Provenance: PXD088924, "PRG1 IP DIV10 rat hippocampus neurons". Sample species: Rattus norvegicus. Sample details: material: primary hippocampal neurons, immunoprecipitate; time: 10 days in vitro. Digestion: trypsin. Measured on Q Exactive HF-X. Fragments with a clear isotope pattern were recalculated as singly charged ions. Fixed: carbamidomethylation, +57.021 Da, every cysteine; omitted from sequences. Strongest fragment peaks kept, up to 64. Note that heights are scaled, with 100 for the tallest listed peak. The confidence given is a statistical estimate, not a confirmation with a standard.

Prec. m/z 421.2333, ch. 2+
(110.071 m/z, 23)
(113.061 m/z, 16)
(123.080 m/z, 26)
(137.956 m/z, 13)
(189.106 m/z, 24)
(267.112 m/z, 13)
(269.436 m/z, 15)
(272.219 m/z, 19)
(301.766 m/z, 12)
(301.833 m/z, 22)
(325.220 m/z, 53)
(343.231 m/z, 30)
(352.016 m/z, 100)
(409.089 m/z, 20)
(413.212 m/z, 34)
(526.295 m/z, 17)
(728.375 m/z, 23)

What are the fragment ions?
413.212 (y3); 526.295 (y4); 728.375 (y6); 110.071 (imm H)

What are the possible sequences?
* LMALEHK	strong, 95%

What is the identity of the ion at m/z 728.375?
mz=728.375; ion=y6; description=the last 6 residues (MALEHK), charge 1+

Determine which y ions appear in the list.
y3, y4 and y6.

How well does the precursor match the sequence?
Theoretical m/z 421.2337; mass error -0.8 ppm.